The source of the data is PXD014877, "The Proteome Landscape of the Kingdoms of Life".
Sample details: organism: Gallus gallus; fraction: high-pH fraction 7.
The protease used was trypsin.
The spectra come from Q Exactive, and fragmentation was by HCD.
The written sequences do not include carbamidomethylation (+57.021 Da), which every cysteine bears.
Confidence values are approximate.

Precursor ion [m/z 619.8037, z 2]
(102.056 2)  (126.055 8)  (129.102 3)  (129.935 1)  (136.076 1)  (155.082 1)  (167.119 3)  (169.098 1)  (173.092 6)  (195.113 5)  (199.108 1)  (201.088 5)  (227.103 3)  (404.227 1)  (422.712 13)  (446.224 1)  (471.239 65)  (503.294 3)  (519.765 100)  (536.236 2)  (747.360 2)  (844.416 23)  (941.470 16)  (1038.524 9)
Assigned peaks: 404.227 = y4 | 503.294 = y5 +V | 747.360 = y7 +ED | 844.416 = y8 +P | 422.712 = y8 2+ | 941.470 = y9 +P | 471.239 = y9 2+ | 1038.524 = y10 +P | 519.765 = y10 2+ | 201.088 = b2 +AE | 173.092 = a2 | 167.119 = int. PP-CO | 195.113 = int. PP | 199.108 = int. EP-CO | 227.103 = int. EP | 536.236 = int. PPPED | 102.056 = immonium E
Proposed peptides:
* AEPPPEDVTAGR - very strong
Precursor mass error: -0.8 ppm
Explained intensity: 94%
Bonds covered: 6 of 11
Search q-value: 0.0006